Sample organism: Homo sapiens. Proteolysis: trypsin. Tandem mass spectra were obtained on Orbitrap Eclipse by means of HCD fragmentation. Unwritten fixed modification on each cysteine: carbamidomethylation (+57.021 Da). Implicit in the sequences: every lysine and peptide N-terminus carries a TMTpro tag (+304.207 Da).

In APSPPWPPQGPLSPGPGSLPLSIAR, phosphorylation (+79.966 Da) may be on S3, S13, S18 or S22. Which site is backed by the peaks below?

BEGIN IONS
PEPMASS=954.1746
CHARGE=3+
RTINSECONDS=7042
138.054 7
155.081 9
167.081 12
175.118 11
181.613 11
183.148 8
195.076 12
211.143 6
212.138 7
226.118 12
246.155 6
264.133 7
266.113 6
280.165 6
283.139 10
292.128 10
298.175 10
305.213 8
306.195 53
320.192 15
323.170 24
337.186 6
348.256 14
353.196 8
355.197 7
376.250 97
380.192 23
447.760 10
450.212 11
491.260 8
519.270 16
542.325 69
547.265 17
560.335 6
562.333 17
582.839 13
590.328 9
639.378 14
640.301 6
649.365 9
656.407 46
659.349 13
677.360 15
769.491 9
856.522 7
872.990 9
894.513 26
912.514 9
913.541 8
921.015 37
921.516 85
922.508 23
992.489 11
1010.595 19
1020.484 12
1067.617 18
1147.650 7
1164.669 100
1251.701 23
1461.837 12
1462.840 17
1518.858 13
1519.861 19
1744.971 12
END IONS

Looking at y19(2+) at 921.015, y13 at 1251.701 and y16 at 1518.858, the match is with S3, not with S13. On the basis of y19(2+) at 921.015, y12 at 1164.669 and y13 at 1251.701, the site that fits is S3, not S18. For y6 at 656.407, y19(2+) at 921.015 and y12 at 1164.669, S3 gives a match and placement on S22 gives none. S3 carries the modification: APS(ph)PPWPPQGPLSPGPGSLPLSIAR.

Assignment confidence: 0.99
Annotated peaks: 175.118: y1 | 246.155: y2 | 656.407: y6 | 769.491: y7 | 856.522: y8 | 913.541: y9 | 1010.595: y10 | 1067.617: y11 | 1164.669: y12 | 582.839: y12(2+) | 1251.701: y13 | 1461.837: y15 | 1518.858: y16 | 921.015: y19(2+) | 376.250: b1 | 640.301: b3 | 1020.484: b6 | 320.192: y6-17(2+) | 1147.650: y12-17 | 542.325: b3-98 | 639.378: b4-98 | 922.508: b6-98 | 348.256: a1 | 992.489: a6 | 921.516: p-98(3+) | 155.081: internal GP | 183.148: internal PL-28 | 211.143: internal PL | 226.118: internal PQ | 280.165: internal PLS-18 | 283.139: internal PQG | 298.175: internal PLS | 323.170: internal PPQ | 355.197: internal GPLS | 380.192: internal PPQG | 590.328: internal PPQGPL | 305.213: cleaved tag | 1462.840: y15 13C | 1519.861: y16 13C